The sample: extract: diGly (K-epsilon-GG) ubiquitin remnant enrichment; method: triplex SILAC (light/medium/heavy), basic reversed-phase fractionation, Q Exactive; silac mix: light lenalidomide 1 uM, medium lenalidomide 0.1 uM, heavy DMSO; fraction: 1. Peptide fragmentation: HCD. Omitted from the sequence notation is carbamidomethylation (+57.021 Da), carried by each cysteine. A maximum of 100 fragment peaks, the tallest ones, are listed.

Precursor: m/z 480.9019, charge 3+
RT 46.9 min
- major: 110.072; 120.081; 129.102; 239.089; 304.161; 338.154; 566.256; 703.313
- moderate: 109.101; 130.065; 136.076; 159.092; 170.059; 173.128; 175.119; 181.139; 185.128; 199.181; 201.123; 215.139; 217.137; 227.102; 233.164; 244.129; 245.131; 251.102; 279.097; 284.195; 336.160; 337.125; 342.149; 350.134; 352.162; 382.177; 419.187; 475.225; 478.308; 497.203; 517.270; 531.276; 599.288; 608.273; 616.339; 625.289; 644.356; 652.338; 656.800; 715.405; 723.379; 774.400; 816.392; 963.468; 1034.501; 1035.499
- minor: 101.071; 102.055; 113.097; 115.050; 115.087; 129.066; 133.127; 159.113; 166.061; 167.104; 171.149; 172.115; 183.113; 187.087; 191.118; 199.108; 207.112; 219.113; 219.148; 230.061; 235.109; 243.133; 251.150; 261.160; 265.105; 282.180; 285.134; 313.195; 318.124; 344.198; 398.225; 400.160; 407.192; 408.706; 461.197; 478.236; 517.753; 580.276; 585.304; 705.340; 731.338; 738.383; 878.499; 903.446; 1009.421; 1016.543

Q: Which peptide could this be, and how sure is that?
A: KDYAFIHFDER
ID confidence: confident

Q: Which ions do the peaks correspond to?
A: immonium E at 102.055, immonium H at 110.072, immonium F at 120.081, immonium Y at 136.076, y1 at 175.119, int AF-CO at 191.118, int YA-CO at 207.112, int AF at 219.113, b2-NH3 at 227.102, int FI-CO at 233.164, int YA at 235.109, b2 at 244.129, int DY-CO at 251.102, int IH at 251.150, int FI at 261.160, int DY at 279.097, int HF at 285.134, y2 at 304.161, int DYA at 350.134, y5²⁺ at 352.162, int YAF at 382.177, int HFD at 400.160, b3 at 407.192, y6²⁺ at 408.706, y3 at 419.187, b4-NH3 at 461.197, precursor-NH3³⁺ at 475.225, b4 at 478.236, int DYAF at 497.203, y8²⁺ at 517.753, y4 at 566.256, y9²⁺ at 599.288, b5-NH3 at 608.273, b5 at 625.289, y10²⁺ at 656.800, y5 at 703.313, b6 at 738.383, y6 at 816.392, y7 at 963.468, y8 at 1034.501, y8 M+1 at 1035.499